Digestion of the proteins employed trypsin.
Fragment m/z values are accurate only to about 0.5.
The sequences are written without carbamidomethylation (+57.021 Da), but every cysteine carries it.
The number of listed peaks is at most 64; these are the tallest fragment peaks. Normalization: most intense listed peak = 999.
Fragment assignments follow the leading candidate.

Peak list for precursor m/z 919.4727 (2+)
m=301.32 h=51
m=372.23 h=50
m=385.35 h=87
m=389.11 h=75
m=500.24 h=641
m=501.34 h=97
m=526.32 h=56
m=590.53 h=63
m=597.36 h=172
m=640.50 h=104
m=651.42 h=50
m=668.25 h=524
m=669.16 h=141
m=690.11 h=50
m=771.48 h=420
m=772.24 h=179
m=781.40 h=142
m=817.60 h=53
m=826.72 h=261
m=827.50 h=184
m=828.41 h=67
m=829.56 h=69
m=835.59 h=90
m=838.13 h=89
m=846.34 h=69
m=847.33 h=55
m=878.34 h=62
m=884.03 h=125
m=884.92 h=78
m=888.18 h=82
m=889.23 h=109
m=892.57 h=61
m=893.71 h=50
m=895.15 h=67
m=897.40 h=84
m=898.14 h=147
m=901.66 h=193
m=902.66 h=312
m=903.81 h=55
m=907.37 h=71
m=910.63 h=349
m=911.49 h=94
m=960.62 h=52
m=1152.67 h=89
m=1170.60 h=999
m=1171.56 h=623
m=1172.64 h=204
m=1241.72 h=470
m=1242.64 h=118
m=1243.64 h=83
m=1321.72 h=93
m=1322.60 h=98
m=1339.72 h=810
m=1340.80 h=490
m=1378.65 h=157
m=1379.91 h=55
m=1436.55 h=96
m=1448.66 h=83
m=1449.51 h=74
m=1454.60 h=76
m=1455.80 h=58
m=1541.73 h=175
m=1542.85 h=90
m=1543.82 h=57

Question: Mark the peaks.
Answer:
1170.60 → y11
1241.72 → y12 +A
1378.65 → y13 +H
690.11 → y13^2
1541.73 → y14 +Y
771.48 → y14^2
835.59 → y15^2 +Q
884.03 → y16^2 +P
597.36 → b5
668.25 → b6 +A
878.34 → b8 +PI
1448.66 → b14
372.23 → y3-18
1152.67 → y11-18
910.63 → precursor-18^2
669.16 → b6 13C
1171.56 → y11 13C
1242.64 → y12 13C
1449.51 → b14 13C
1542.85 → y14 13C

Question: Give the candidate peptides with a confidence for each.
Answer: APQYHAPINAGQTVGWK (0.99)

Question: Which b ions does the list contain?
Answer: b5, b6, b8 and b14.